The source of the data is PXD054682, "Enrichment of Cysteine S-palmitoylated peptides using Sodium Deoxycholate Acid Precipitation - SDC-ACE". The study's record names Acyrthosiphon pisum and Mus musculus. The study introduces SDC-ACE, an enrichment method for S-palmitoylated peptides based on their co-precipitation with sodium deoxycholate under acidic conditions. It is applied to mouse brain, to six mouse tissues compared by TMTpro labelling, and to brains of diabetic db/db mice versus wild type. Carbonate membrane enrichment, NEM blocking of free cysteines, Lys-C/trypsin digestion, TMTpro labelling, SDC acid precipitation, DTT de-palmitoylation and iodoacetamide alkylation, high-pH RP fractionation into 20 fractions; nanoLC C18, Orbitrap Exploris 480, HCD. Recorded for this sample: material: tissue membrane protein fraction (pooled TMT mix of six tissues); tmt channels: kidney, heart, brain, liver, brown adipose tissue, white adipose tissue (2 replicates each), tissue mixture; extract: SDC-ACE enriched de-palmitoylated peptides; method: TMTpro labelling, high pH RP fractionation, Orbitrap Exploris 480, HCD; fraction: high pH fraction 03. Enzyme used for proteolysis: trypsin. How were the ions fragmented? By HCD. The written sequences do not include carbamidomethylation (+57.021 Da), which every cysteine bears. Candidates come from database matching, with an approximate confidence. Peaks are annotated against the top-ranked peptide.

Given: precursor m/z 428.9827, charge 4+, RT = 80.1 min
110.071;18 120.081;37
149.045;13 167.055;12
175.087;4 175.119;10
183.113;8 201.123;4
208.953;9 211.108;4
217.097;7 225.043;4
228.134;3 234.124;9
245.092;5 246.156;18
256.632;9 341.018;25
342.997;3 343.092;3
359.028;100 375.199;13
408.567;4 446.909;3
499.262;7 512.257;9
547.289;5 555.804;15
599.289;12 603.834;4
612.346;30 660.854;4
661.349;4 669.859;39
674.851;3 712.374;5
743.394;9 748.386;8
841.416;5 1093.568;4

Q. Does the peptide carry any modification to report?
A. No.

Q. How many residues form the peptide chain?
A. It contains 14 residues.

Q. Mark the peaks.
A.
imm. H: 110.071
imm. F: 120.081
y1+: 175.119
internal LS-H2O: 183.113
internal LS: 201.123
b2-NH3+: 211.108
b2+: 228.134
y2+: 246.156
y4++: 256.632
b3+: 375.199
y10+++: 408.567
b11+++: 446.909
y8++: 499.262
y4+: 512.257
y9-NH3++: 547.289
y9++: 555.804
y5+: 599.289
y10-NH3++: 603.834
y10++: 612.346
b11-H2O++: 660.854
b11-NH3++: 661.349
b11++: 669.859
y6+: 712.374
y12++: 743.394
y7+: 841.416
y9-NH3+: 1093.568

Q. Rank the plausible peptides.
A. LNFDLLRELSHEAR
Estimated probability: 99%
Could also be: n/a